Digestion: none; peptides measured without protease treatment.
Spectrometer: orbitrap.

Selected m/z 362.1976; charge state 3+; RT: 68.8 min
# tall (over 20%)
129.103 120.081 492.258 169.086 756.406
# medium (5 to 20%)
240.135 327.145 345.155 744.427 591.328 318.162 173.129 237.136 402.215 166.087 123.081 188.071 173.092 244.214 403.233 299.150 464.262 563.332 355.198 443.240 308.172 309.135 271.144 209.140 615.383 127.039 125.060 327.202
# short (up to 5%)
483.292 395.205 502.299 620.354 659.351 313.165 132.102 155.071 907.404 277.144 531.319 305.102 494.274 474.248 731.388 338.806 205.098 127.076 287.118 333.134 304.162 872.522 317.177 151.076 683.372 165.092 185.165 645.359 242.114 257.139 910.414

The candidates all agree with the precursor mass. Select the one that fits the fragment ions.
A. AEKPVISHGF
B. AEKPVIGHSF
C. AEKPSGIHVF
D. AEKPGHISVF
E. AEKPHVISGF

(C)
Tally of matched b and y ions: 4 for A, 4 for B, 7 for C, 4 for D and 4 for E.

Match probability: 99%
Fragment assignments: y1 +F 166.087 | y3 +HV 402.215 | y6 +SGI 659.351 | y7 +P 756.406 | b3^2 +AEK 165.092 | b5^2 +PS 257.139 | b7 +GI 683.372 | a2 173.092 | imm F 120.081